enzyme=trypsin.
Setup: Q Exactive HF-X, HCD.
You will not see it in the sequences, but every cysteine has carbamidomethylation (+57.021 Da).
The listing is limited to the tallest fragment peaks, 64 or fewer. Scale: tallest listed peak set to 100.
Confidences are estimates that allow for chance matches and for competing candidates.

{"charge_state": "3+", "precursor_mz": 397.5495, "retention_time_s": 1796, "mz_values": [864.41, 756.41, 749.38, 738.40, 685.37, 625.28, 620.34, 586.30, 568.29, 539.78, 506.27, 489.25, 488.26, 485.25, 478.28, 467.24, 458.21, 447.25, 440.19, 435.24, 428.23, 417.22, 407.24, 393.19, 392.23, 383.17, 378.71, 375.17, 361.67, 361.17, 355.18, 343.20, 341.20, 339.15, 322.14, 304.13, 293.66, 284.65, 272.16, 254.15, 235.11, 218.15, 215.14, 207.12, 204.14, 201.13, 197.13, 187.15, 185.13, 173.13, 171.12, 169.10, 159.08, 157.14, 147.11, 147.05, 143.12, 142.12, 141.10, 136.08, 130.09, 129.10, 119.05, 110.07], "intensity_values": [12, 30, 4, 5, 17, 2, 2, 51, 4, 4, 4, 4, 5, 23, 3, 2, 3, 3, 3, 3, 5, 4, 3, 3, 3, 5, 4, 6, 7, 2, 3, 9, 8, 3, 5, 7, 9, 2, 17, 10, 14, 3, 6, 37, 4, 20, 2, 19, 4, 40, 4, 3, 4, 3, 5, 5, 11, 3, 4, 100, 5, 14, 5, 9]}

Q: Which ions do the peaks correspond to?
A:
147.11	y1
204.14	y2
341.20	y3
428.23	y4
485.25	y5
586.30	y6
293.66	y6²⁺
685.37	y7
756.41	y8
378.71	y8²⁺
235.11	b2
322.14	b3
506.27	b5
129.10	y1-H2O
130.09	y1-NH3
467.24	y5-H2O
568.29	y6-H2O
284.65	y6-H2O²⁺
738.40	y8-H2O
304.13	b3-H2O
417.22	b4-H2O
488.26	b5-H2O
207.12	a2
478.28	a5
143.12	AV-CO internal
157.14	IA-CO internal
159.08	AS internal
171.12	AV internal
173.13	SI-CO internal
185.13	IA internal
201.13	SI internal
254.15	ASI-H2O internal
272.16	ASI internal
339.15	GSHG internal
343.20	ASIA internal
383.17	TGSH internal
110.07	imm H
136.08	imm Y

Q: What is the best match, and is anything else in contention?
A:
* YASIAVTGSHGK | confident, 99%